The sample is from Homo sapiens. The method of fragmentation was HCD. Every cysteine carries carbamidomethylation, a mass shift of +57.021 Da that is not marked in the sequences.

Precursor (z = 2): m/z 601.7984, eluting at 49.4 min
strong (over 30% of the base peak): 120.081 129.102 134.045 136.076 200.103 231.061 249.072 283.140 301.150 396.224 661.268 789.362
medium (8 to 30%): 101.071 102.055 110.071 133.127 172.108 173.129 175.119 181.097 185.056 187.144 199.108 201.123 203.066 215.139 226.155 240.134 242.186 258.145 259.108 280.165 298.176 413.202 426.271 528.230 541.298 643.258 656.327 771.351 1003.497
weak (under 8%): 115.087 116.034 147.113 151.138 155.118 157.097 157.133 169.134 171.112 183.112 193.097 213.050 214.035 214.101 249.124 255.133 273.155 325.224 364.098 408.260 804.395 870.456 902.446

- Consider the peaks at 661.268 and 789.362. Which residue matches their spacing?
  Measured gap 128.094 versus residue mass 128.095: a match to lysine (K).

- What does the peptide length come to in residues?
  It has 11 residues.

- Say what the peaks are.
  {"y1-18": 116.034, "y1": 134.045, "internal PT-28": 171.112, "a2": 172.108, "internal VT-28": 173.129, "internal PT-18": 181.097, "internal VT-18": 183.112, "internal TI-28": 187.144, "internal PT": 199.108, "b2": 200.103, "internal VT": 201.123, "internal TI": 215.139, "internal KP": 226.155, "y2-18": 231.061, "internal IK": 242.186, "y2": 249.072, "a3": 273.155, "internal PTV-18": 280.165, "b3-18": 283.140, "internal PTV": 298.176, "b3": 301.150, "y3": 364.098, "b4-18": 396.224, "internal PTVD": 413.202, "internal KPTV": 426.271, "internal PTVDD": 528.230, "y6-18": 643.258, "y6": 661.268, "y7-18": 771.351, "y7": 789.362, "y8": 902.446, "y9": 1003.497}

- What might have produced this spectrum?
  [+43.0058]-GVTIKPTVDDD
Estimated probability: 99%
Alternatives: n/a

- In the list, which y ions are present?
  y1, y2, y3, y6, y7, y8 and y9.

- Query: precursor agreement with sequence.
  We calculate m/z 601.7986, so the error is -0.3 ppm.

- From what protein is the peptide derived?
  Eukaryotic translation initiation factor 2 subunit 3B (EIF2S3B, Q2VIR3), residues 462 to 472 (other genes whose proteins hold it: 1).

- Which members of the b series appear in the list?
  b2 and b3.